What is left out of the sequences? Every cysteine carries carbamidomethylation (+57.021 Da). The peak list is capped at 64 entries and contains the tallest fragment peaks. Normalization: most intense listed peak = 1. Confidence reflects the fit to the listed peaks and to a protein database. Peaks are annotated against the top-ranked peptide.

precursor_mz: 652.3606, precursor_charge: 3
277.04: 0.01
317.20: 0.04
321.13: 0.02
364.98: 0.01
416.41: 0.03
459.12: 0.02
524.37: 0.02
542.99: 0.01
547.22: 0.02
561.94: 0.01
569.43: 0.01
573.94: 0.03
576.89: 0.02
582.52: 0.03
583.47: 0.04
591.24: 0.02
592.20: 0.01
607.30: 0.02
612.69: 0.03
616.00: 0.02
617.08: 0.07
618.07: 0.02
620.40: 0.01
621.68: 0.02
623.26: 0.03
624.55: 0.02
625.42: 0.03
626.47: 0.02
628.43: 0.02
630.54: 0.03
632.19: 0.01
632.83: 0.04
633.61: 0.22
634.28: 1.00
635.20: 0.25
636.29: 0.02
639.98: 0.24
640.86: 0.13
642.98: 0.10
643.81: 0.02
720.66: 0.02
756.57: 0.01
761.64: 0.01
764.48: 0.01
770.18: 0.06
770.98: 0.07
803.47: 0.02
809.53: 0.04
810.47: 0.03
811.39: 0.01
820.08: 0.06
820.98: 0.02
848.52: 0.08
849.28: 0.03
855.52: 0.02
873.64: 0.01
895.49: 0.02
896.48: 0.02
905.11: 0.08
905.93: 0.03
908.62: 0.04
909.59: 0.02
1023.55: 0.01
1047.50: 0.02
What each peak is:
y3 +GLK 317.20
y4 +V 416.41
y9 1047.50
y9(2+) 524.37
y10(2+) +V 573.94
b6 623.26
b7 +W 809.53
b8 +V 908.62
b10(2+) +DE 576.89
b14(2+) 820.08
b15(2+) +G 848.52
b16(2+) +L 905.11
y6-H2O 625.42
y6-H2O iso1 626.47
b7 iso1 810.47
b8 iso1 909.59
Leading candidate: VPLTVLWVDECQVVGLK - 90%
Elemental formula: C90H147N21O25S
Calculated mass: 1954.0598 Da
Explained intensity: 17%
Bond coverage: 8 of 16
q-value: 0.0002
From protein: Large ribosomal subunit protein uL3m (CHLRE_01g022250v5, A0A2K3E681)
Protein's organism: Chlamydomonas reinhardtii

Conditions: Sampled organism(s): Chlamydomonas reinhardtii. Native lysis (liquid N2 grinding, freeze-thaw, NP40 buffer, sonication) or CelLytic PN nuclear extraction; SEC (BioSep-SEC-s4000) or mixed-bed ion exchange (PolyWAX-PolyWAX-PolyCAT); trypsin digestion (SP3 or in solution); C18 desalting; 75 min topspeed CID LC-MS/MS on Orbitrap Fusion or Fusion Lumos. The enzyme used for digestion was trypsin. Fragment masses are of low resolution, good to about 0.5 m/z.